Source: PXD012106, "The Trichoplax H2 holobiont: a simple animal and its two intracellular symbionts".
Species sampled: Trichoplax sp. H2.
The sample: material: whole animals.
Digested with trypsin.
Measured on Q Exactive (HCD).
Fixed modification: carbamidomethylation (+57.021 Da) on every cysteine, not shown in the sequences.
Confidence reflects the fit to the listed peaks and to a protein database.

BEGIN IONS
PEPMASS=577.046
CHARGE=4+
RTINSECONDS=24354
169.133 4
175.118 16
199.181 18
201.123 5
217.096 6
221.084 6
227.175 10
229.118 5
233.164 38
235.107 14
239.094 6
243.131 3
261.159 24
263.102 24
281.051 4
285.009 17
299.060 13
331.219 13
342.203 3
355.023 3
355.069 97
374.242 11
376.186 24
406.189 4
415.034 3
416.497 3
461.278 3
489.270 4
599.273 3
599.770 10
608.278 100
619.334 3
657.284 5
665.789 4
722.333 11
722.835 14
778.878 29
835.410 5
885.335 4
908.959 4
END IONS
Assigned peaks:
y1 +R: 175.118
y2 +R: 331.219
y9^2: 608.278
y10^2 +D: 665.789
y11^2 +L: 722.333
y12^2 +I: 778.878
y13^2 +L: 835.410
y14^2 +F: 908.959
b2 +FD: 263.102
b3 +L: 376.186
b4 +I: 489.270
y9-18^2: 599.273
y9-17^2: 599.770
y10-17^2: 657.284
a2: 235.107
a4: 461.278
internal LI-28: 199.181
internal DL-28: 201.123
internal LI: 227.175
internal DL: 229.118
internal IF-28: 233.164
internal IF: 261.159
internal DLI: 342.203
internal LIF: 374.242
y11^2 13C: 722.835
Leading candidate: FDLIFLILDPQHEDYDRR, 0.99
Modifications: none
Theoretical neutral mass: 2304.1539 Da
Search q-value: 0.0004
Order taken from the database: F1-D2, P10-D16